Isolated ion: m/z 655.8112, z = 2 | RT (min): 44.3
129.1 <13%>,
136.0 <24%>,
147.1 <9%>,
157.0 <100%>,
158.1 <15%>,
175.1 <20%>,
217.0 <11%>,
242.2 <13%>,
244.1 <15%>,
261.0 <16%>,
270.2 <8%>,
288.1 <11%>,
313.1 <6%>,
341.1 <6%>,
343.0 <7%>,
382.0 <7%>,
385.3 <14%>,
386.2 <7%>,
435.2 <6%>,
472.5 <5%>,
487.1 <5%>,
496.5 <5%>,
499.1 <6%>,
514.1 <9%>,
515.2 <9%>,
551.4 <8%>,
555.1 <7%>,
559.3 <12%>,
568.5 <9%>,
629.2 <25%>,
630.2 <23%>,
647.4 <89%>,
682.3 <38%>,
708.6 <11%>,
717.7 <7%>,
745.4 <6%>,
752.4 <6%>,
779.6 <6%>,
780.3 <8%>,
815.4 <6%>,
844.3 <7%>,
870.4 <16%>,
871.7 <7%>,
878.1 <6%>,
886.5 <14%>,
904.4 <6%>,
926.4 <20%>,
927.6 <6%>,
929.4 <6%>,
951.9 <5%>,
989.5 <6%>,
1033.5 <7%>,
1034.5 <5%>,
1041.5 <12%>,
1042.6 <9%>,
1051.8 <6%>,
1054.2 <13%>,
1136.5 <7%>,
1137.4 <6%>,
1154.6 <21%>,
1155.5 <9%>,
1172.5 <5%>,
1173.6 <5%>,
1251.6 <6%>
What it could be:
1. RLDEDLAGYCR 0.99
Mods: none; Elemental formula: C54H87N17O19S; Intensity explained: 46%; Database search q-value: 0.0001; Stretches of unproven order: L6-G8
Ion assignments:
129.1  a1
136.0  imm. Y
157.0  y1-H2O
175.1  y1
242.2  a2
270.2  b2
385.3  b3
514.1  b4
629.2  b5
682.3  y6
780.3  y7-NH3
870.4  b8
926.4  y8
927.6  y8 13C
1033.5  b9
1034.5  b9 13C
1041.5  y9
1042.6  y9 13C
1154.6  y10
1155.5  y10 13C

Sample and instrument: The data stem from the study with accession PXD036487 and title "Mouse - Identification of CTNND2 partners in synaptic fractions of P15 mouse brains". Sample: Mus musculus. The sample: strain: Swiss; material: brain synaptic membrane fraction; time: postnatal day 15. For digestion, trypsin was used. MS2 spectra: HCD, acquired on Orbitrap Fusion. Low-resolution MS/MS; allow 0.5 m/z on fragment masses.